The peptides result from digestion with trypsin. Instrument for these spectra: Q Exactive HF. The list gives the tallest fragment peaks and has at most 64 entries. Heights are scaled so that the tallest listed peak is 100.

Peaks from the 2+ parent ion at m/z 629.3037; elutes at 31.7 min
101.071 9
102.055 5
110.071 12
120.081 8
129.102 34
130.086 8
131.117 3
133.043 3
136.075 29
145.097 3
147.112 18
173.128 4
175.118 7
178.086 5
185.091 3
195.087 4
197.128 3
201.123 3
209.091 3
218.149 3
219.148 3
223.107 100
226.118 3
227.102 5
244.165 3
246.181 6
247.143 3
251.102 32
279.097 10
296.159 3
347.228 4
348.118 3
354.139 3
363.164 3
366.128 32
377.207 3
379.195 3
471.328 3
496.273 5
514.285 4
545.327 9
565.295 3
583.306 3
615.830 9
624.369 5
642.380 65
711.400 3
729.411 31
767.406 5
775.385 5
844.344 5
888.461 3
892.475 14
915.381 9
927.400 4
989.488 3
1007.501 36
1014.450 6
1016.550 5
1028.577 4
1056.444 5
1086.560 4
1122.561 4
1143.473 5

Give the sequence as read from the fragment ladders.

The precursor ion at m/z 629.3037 carries charge 2+, so its neutral mass is 1256.593 Da.

Reading from the C-terminal end, the y series starts at water plus a proton (19.018):
y1 147.112: +128.094 = K
y2 246.181: +99.069 = V
y3 347.228: +101.047 = T
y5 545.327: +198.099 = a gap, perhaps P + T
y6 642.380: +97.053 = P
y7 729.411: +87.031 = S
y8 892.475: +163.064 = Y
y9 1007.501: +115.026 = D
Last y ion to MH+: 250.10 = a gap, perhaps S + Y

Series: b; read from: N-terminus; start: a proton (1.007):
b2 251.102: +250.095 = a gap, perhaps S + Y
b3 366.128: +115.026 = D

What the steps support is {250.095}DYSP{198.099}TVK; they leave the rest open.

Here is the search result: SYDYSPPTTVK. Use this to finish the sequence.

250.095 = SY (calculated 250.095)
198.099 = PT (calculated 198.100)
The peptide's calculated mass is 1256.592 Da.

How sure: very strong
Peak identities: 129.102 = y1-H2O; 130.086 = y1-NH3; 136.075 = imm. Y; 147.112 = y1; 173.128 = internal-TV-CO; 185.091 = internal-SP; 201.123 = internal-TV; 223.107 = a2; 246.181 = y2; 251.102 = b2; 279.097 = internal-YD; 296.159 = internal-PPT; 347.228 = y3; 348.118 = b3-H2O; 366.128 = b3; 496.273 = internal-PPTTV; 545.327 = y5; 624.369 = y6-H2O; 642.380 = y6; 711.400 = y7-H2O; 729.411 = y7; 892.475 = y8; 989.488 = y9-H2O; 1007.501 = y9